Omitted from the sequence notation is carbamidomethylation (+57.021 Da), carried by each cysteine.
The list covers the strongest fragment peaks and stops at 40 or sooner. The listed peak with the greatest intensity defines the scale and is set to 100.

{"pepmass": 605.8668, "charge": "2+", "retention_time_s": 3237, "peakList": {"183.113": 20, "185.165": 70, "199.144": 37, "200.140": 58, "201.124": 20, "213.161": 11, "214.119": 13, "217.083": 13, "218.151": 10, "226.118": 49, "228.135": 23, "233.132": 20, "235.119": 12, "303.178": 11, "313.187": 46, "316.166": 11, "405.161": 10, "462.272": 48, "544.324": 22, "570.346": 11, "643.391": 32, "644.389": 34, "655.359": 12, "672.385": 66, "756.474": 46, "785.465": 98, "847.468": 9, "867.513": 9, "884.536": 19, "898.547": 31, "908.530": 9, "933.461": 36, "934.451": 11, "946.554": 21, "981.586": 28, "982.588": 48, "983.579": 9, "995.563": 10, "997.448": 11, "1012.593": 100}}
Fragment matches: 303.178 = y(2); 544.324 = y(4); 672.385 = y(5); 785.465 = y(6); 898.547 = y(7); 1012.593 = y(8); 199.144 = b(2); 313.187 = b(3); 655.359 = y(5)-NH3; 995.563 = y(8)-NH3
Top candidate: VVNLLQQLQR
Estimated probability: 99%
Mods: none
Formula: C53H95N17O15
Intensity explained: 37%
Cleavages seen: 6 of 9
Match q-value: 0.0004
Cleavage: one end was not made by the enzyme
Order not shown by the fragments: Q7-L8, Q9-R10

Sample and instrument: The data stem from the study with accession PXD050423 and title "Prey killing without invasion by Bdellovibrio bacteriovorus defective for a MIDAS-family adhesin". Experimental condition: organism: Escherichia coli prey with Bdellovibrio bacteriovorus predator; strain: B. bacteriovorus HD100 Δbd0875 on E. coli S17-1; material: empty bdelloplasts enriched by Percoll gradient; genotype: predator deletion of bd0875 (MIDAS adhesin). Cleavage enzyme: trypsin. The measurements used Q Exactive as the mass spectrometer and HCD for fragmentation.